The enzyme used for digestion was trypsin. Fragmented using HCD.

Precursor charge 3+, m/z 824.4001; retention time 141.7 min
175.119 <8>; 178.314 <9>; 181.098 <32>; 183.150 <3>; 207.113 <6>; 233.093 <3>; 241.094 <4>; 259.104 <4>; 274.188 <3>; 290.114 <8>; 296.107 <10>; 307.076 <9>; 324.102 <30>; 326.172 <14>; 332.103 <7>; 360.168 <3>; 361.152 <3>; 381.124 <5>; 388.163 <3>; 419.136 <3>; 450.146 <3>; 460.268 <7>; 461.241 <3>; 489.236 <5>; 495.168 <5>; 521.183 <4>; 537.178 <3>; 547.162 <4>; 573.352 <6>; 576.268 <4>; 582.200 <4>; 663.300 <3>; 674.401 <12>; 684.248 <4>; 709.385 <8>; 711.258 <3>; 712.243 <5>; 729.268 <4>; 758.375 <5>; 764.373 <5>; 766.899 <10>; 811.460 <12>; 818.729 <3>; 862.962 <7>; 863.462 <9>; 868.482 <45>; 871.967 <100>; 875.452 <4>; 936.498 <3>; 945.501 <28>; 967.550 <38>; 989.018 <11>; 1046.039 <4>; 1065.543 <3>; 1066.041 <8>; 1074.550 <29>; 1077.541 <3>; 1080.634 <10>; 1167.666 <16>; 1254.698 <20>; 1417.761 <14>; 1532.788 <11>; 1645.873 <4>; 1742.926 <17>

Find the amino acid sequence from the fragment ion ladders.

The precursor m/z of 824.4001 at charge 3+ translates to a neutral mass of 2470.178 Da.

From the C-terminus, the y series, with water plus one proton (19.018) as its origin:
y1 175.119: +156.101 = R
y2 274.188: +99.069 = V
y3 460.268: +186.080 = W
y4 573.352: +113.084 = L/I
y5 674.401: +101.049 = T
y6 811.460: +137.059 = H
y7 868.482: +57.022 = G
y8 967.550: +99.068 = V
y9 1080.634: +113.084 = L/I
y10 1167.666: +87.032 = S
y11 1254.698: +87.032 = S
y12 1417.761: +163.063 = Y
y13 1532.788: +115.027 = maybe D
y14 1645.873: +113.085 = L/I
y15 1742.926: +97.053 = P
From the final y ion to the whole peptide (MH+): 728.26 = an unread stretch

The b-ion series, read from the N-terminus, with a start of 1.007 (one proton):
b2 324.102: +323.095 = a gap that fits C(+57.02) + Y (order open)
b3 381.124: +57.022 = G
b4 495.168: +114.044 = N
b5 582.200: +87.032 = S
b6 729.268: +147.068 = F

That gives [323.095]GNSFPL[115.027]YSSLVGHTLWVR; these steps do not settle the rest. L is written for L/I.

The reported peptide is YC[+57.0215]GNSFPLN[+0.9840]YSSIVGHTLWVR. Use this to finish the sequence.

- YC[+57.0215]: calculated 323.094, observed 323.095
- N[+0.9840]: calculated 115.027, observed 115.027
The peptide's calculated mass is 2470.174 Da.

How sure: confident, 99%
Fragment ions: y1 175.119 | int GNS-H2O 241.094 | int GNS 259.104 | y2 274.188 | a2 296.107 | b2 324.102 | int PLN[+0.9840] 326.172 | int C[+57.0215]GN 332.103 | b3 381.124 | int C[+57.0215]GNS 419.136 | y3 460.268 | int PLN[+0.9840]Y 489.236 | b4 495.168 | y4 573.352 | int PLN[+0.9840]YS 576.268 | b5 582.200 | int PLN[+0.9840]YSS 663.300 | y5 674.401 | y12++ 709.385 | b6-H2O 711.258 | b6-NH3 712.243 | b6 729.268 | y13++ 766.899 | y6 811.460 | parent-NH3+++ 818.729 | y15-H2O++ 862.962 | y15-NH3++ 863.462 | y7 868.482 | y15++ 871.967 | y16-H2O++ 936.498 | y16++ 945.501 | y8 967.550 | y17++ 989.018 | y18++ 1046.039 | y19-H2O++ 1065.543 | y19-NH3++ 1066.041 | y19++ 1074.550 | y9 1080.634 | y10 1167.666 | y11 1254.698 | y12 1417.761 | y13 1532.788 | y14 1645.873 | y15 1742.926